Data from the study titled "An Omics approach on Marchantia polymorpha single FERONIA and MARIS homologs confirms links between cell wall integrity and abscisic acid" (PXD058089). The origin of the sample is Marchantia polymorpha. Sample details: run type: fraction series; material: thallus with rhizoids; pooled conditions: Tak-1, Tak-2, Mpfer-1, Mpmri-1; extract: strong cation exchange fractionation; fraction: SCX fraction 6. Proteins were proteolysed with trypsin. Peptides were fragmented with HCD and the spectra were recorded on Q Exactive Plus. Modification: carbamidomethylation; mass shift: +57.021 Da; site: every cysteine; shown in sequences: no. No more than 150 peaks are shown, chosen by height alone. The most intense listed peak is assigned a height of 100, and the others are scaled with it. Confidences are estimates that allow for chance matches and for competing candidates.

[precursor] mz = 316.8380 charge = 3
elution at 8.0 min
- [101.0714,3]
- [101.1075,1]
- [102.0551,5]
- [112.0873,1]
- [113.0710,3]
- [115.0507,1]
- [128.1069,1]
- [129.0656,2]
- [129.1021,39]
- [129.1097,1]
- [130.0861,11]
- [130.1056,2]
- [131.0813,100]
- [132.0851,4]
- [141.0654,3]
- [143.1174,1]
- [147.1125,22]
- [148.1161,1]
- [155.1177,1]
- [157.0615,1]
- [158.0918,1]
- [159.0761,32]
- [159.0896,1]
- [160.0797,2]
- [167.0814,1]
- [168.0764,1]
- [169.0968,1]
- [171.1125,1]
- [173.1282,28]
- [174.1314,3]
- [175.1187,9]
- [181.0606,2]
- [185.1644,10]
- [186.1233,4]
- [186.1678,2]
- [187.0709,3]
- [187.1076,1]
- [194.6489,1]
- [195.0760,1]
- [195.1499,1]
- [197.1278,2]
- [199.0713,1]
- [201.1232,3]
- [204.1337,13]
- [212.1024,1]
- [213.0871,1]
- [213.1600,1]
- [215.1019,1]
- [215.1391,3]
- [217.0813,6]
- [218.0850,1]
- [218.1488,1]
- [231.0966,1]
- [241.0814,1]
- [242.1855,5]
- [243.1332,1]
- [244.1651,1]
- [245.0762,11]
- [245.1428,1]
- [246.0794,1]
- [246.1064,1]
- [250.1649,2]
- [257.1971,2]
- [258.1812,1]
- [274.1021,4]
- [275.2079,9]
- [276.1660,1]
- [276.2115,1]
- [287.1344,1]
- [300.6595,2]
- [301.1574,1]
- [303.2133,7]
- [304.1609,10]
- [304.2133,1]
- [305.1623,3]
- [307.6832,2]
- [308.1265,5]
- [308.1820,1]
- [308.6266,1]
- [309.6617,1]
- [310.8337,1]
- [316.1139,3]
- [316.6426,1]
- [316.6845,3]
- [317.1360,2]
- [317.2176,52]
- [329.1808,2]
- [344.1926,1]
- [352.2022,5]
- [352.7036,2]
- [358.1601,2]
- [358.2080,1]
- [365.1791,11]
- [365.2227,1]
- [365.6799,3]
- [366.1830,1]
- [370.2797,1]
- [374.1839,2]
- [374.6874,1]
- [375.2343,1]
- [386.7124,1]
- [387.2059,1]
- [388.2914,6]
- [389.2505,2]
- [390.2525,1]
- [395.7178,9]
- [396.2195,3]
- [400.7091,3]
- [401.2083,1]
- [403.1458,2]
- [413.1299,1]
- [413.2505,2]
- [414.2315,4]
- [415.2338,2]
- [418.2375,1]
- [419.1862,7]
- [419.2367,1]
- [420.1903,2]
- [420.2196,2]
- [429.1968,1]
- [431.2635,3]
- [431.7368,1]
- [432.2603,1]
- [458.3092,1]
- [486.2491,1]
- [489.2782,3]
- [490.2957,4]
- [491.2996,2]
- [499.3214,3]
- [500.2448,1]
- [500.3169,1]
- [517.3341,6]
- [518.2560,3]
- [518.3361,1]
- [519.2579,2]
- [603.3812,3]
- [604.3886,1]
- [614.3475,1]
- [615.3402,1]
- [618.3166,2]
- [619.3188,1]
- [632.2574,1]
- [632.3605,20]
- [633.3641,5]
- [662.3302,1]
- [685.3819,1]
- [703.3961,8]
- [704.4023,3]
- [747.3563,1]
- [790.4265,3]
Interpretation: SASADELKK
Reliability: 99%
Lower-ranked matches: -
Mods: none
Calculated monoisotopic mass: 947.4924 Da
Precursor error: -0.2 ppm
Matched intensity: 56%
Cleavages seen: 7 of 8
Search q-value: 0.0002
Source protein: Uncharacterized protein (Mp_5g00390, A0AAF6BDF6)
Position in protein: 23-31
Peak identities: y1 = 147.1125, y2 = 275.2079, y3 = 388.2914, y3 2+ = 194.6489, y4 = 517.3341, y5 = 632.3605, y6 = 703.3961, y6 2+ = 352.2022, y7 = 790.4265, y7 2+ = 395.7178, b2 = 159.0761, b3 = 246.1064, y1-H2O = 129.1021, y1-NH3 = 130.0861, y2-H2O = 257.1971, y2-NH3 = 258.1812, y3-H2O = 370.2797, y4-H2O = 499.3214, y4-H2O 2+ = 250.1649, y5-H2O = 614.3475, y6-H2O = 685.3819, y7-H2O 2+ = 386.7124, y7-NH3 2+ = 387.2059, b2-H2O = 141.0654, a2 = 131.0813, p-H2O 3+ = 310.8337, int AD = 187.0709, int EL-CO = 215.1391, int DE-CO = 217.0813, int LK = 242.1855, int EL = 243.1332, int DE = 245.0762, int SAD = 274.1021, int ADE = 316.1139, int DEL = 358.1601, int SADE = 403.1458, int ADEL = 429.1968, imm K = 101.1075, imm E = 102.0551, y1-H2O M+1 = 130.1056, a2 M+1 = 132.0851, y1 M+1 = 148.1161, b2 M+1 = 160.0797, int DE-CO M+1 = 218.0850, int DE M+1 = 246.0794, y2 M+1 = 276.2115, y6 2+ M+1 = 352.7036, y7 2+ M+1 = 396.2195, y4 M+1 = 518.3361, y5 M+1 = 633.3641, y6 M+1 = 704.4023